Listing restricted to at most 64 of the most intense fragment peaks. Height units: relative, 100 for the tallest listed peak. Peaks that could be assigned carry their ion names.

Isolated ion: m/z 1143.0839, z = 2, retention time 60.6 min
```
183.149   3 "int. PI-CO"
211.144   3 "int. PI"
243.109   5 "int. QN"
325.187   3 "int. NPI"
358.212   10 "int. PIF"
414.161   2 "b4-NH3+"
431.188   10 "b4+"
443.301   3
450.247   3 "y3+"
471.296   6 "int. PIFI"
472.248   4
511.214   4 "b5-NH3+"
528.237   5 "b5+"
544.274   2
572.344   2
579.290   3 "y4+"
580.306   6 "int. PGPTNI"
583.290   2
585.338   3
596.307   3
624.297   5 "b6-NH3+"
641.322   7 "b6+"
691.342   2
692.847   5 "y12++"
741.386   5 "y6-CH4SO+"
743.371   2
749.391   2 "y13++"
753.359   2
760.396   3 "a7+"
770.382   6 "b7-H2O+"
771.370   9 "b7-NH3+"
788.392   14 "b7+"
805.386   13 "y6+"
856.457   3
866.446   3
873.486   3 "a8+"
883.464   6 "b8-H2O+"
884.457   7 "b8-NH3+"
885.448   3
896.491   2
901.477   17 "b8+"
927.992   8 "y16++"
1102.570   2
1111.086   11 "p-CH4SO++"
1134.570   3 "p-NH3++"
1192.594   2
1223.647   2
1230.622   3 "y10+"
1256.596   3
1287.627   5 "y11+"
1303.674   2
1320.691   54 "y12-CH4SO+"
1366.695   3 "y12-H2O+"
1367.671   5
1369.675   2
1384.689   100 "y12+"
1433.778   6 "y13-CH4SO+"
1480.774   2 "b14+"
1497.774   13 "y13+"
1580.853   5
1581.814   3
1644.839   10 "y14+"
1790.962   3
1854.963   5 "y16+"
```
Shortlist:
- TSQNPIFIPGPTNIPEEM(ox)RK, probability 0.99
Modifications: oxidation on M18
Theoretical neutral mass: 2284.1522 Da
Precursor mass error: +0.5 ppm
Share of listed intensity explained: 86%
Bond coverage: 10 of 19
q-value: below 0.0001
Observed mass: 2284.153 Da
Order not shown by the fragments: T1-N4, P11-I14, P15-E16, M18-K20

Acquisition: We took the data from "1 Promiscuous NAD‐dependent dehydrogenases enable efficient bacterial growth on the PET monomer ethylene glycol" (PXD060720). The sample was taken from Paracoccus denitrificans SD1. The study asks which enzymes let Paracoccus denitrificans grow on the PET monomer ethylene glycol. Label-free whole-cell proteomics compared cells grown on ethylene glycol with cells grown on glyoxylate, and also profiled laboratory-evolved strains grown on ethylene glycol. Sample conditions: material: cells. enzyme=trypsin. Tandem mass spectra were obtained on Orbitrap Exploris 480 by means of HCD fragmentation.